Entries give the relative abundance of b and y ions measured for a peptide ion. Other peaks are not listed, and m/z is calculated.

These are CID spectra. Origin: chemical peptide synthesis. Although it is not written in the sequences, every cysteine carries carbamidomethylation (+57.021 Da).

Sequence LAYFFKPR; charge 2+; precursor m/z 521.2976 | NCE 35
175.119 : 110 y1, 185.128 : 70 b2, 272.172 : 160 y2, 274.171 : 20 y4++, 348.192 : 210 b3, 385.715 : 60 b6++, 400.267 : 230 y3, 429.237 : 1000 y6++,
434.242 : 40 b7++, 464.756 : 460 y7++, 495.260 : 90 b4, 547.335 : 510 y4, 642.329 : 70 b5, 694.404 : 410 y5, 770.424 : 20 b6, 857.467 : 210 y6,
867.476 : 40 b7, 928.504 : 20 y7

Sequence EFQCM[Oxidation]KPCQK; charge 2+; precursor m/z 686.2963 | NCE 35
404.196 : 80 y6++, 435.202 : 40 y3, 484.212 : 80 y7++, 532.255 : 1000 y4, 548.241 : 200 y8++, 621.775 : 440 y9++, 660.350 : 240 y5, 712.243 : 80 b5,
807.385 : 80 y6, 840.338 : 120 b6, 967.416 : 240 y7, 1225.480 : 40 b9

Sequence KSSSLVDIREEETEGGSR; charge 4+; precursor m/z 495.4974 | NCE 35
175.119 : 30 y1, 188.601 : 45 y4++, 253.122 : 61 y5++, 262.151 : 30 y2, 301.679 : 106 b6++, 303.646 : 106 y6++, 319.172 : 167 y3, 359.193 : 45 b7++,
372.540 : 15 b10+++, 376.194 : 1000 y4, 390.198 : 30 b4, 415.735 : 803 b8++, 421.537 : 45 y11+++, 432.688 : 30 y8++, 458.568 : 61 b12+++, 459.880 : 76 y12+++,
503.282 : 136 b5, 505.237 : 182 y5, 535.265 : 485 b14+++, 554.272 : 288 b15+++, 558.306 : 30 b10++, 573.279 : 30 b16+++, 575.260 : 15 y10++, 602.351 : 61 b6,
606.284 : 61 y6, 617.629 : 30 y17+++, 622.828 : 182 b11++, 631.802 : 30 y11++, 687.349 : 667 b12++, 689.316 : 212 y12++, 717.378 : 258 b7, 737.873 : 394 b13++,
738.850 : 121 y13++, 802.394 : 121 b14++, 830.462 : 15 b8